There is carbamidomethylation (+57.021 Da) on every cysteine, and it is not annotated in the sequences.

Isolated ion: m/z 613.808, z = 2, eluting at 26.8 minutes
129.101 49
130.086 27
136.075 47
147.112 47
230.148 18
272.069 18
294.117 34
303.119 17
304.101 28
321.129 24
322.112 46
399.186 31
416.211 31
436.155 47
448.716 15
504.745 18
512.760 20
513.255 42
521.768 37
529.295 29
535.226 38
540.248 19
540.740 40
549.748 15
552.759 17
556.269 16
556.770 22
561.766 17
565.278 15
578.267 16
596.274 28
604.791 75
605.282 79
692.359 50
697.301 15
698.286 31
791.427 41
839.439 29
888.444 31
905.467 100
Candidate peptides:
1. QCVYEVTTVK, 60%
2. none of these, 40%
Labelled peaks:
129.10: y1-H2O
130.09: y1-NH3
136.08: immonium Y
147.11: y1
272.07: b2-NH3
604.79: prec-H2O++
839.44: y7

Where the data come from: Sample: Caenorhabditis elegans. Sample conditions: material: embryos; treatment: heat stress (26 °C); extract: GFP-Trap immunoprecipitation. Proteolysis was carried out with trypsin. Instrument: Orbitrap Exploris 480; fragmentation: HCD.